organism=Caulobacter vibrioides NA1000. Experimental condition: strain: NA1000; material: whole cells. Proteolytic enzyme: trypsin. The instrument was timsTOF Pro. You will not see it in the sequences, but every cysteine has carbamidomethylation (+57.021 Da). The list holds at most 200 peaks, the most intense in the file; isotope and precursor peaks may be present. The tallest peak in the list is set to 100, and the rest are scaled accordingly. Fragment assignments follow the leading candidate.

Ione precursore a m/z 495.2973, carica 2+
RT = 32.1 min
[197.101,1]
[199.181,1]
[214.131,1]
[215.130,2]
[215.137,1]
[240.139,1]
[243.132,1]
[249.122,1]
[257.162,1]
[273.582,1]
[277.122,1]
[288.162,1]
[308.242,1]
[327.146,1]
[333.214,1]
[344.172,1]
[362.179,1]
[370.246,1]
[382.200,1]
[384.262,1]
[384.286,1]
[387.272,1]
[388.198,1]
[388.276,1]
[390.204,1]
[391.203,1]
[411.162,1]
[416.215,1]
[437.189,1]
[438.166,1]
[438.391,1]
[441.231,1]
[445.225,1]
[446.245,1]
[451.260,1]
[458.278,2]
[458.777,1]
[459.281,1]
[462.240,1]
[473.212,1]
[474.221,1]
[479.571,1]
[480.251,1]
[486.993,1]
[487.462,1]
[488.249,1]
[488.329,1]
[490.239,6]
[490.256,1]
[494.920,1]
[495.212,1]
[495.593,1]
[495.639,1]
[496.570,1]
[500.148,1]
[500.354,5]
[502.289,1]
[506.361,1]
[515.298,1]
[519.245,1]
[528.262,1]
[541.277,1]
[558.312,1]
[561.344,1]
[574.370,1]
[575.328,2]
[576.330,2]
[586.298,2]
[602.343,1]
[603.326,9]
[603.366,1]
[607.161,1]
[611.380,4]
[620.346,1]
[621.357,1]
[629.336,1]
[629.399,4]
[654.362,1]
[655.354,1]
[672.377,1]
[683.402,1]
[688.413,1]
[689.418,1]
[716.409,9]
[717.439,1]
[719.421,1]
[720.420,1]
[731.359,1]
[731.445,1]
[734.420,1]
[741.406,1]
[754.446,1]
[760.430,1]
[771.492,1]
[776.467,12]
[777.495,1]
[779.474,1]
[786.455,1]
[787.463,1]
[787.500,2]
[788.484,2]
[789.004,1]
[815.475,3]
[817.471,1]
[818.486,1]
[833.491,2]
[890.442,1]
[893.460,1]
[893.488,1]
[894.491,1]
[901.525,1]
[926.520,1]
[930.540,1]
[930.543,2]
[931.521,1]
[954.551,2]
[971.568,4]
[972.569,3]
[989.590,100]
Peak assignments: y(3) 387.27, y(4) 500.35, y(5) 629.40, y(6) 776.47, b(2) 214.13, b(4) 490.24, b(5) 603.33, b(6) 716.41, b(7) 815.48, y(2)-NH3 257.16, y(3)-NH3 370.25, y(7)-NH3(2+) 458.28, b(2)-NH3 197.10, b(3)-NH3 344.17, b(4)-NH3 473.21, b(5)-NH3 586.30, a(5) 575.33, a(6) 688.41, precursor 989.59, int FEL 390.20, y(3) iso1 388.28, y(7)-NH3(2+) iso1 458.78, y(7)-NH3(2+) iso2 459.28, a(6) iso1 689.42
Candidate sequences:
1. GRFELLVR, 99%
Calculated monoisotopic mass: 988.5818 Da | Precursor mass error: -1.8 ppm | Matched intensity: 70% | Bond coverage: 6 of 7 | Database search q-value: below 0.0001 | Source protein: E1-E2 cation pump ATPase fixI (fixI, A0A0H3C6P0) | Order not shown by the fragments: G1-R2